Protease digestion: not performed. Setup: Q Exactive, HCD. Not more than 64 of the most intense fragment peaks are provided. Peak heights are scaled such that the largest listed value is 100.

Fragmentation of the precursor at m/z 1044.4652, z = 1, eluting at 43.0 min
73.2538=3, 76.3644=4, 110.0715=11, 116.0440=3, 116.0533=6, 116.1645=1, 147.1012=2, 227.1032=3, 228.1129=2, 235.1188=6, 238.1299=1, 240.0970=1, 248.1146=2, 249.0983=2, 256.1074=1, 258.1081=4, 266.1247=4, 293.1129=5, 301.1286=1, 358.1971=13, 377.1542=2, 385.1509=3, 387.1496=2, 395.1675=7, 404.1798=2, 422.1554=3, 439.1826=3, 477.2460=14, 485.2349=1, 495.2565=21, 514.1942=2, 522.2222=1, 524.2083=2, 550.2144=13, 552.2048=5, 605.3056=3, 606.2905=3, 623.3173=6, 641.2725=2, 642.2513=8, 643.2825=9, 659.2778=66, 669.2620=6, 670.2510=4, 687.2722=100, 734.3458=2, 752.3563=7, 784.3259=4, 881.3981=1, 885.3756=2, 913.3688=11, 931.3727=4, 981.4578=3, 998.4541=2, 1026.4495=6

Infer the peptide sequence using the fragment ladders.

The neutral mass of the precursor (m/z 1044.4652, 1+) is 1043.458 Da.

Reading from the C-terminal end, the y series starts at water plus a proton (19.018):
y(n) 358.1971: +339.1793 = an unassigned stretch
y(n) 495.2565: +137.0594 = H
y(n) 623.3173: +128.0608 = Q
y(n) 752.3563: +129.0390 = E
y(n) 881.3981: +129.0418 = E
What remains between the final y ion and the whole peptide (MH+)? 163.07 = Y

Starting from a proton (1.007), the b series reads from the N-terminus:
b2 293.1129: +292.1056 = possibly E + Y
b3 422.1554: +129.0425 = E
b4 550.2144: +128.0590 = Q
b5 687.2722: +137.0578 = H
b6 784.3259: +97.0537 = P
b7 913.3688: +129.0429 = E
From the end of the b ladder to the whole peptide (MH+, less water): 113.09 = L/I

The sequence assigned to this spectrum is YEEQHPEL, and its computed mass is 1043.456 Da. Note that the steps do not separate L from I.

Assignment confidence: 0.99
Peaks accounted for: y(3)+ (358.1971), y(4)+ (495.2565), y(5)+ (623.3173), y(6)+ (752.3563), y(7)+ (881.3981), b(2)+ (293.1129), b(3)+ (422.1554), b(4)+ (550.2144), b(5)+ (687.2722), b(6)+ (784.3259), b(7)+ (913.3688), y(4)-H2O+ (477.2460), y(5)-H2O+ (605.3056), y(5)-NH3+ (606.2905), y(6)-H2O+ (734.3458), b(5)-H2O+ (669.2620), b(5)-NH3+ (670.2510), a(4)+ (522.2222), a(5)+ (659.2778), a(7)+ (885.3756), parent-H2O+ (1026.4495), int PE (227.1032), int HP (235.1188), int QH-CO (238.1299), int EQ-H2O (240.0970), int EQ (258.1081), int QH (266.1247), int EQH-H2O (377.1542), int EEQ (387.1496), int EQH (395.1675), int EEQH (524.2083), immonium H (110.0715)